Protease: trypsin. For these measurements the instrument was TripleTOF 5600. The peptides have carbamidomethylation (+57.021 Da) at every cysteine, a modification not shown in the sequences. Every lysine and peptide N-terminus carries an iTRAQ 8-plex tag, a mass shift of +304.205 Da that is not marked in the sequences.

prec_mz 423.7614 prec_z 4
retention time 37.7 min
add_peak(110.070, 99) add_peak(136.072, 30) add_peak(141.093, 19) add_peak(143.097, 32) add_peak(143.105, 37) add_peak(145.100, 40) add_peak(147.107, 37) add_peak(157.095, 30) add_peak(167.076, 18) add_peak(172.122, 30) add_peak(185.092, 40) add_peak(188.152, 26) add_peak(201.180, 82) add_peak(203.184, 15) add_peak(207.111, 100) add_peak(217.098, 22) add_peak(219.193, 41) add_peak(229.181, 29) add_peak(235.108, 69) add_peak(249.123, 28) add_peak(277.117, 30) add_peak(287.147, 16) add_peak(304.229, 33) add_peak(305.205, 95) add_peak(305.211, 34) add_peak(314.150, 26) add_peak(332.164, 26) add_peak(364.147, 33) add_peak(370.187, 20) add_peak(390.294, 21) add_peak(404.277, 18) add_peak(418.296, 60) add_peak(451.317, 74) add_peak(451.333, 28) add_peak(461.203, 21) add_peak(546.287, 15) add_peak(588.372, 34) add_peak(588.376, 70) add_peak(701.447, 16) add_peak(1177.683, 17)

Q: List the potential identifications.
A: {"LPSFELLHK": "99%"}

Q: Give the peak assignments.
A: 110.07 imm. H, 451.32 y(1), 588.38 y(2), 418.30 b(1), 305.21 tag ion, 364.15 internal SFE, 461.20 internal PSFE, 390.29 a(1), 1177.68 y(7)

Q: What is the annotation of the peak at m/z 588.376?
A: The m/z 588.376 peak is y(2), meaning the last 2 residues (HK), charge 1+.

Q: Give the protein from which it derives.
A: DNA damage-binding protein 1 (Ddb1, Q3U1J4), residues 571 to 579.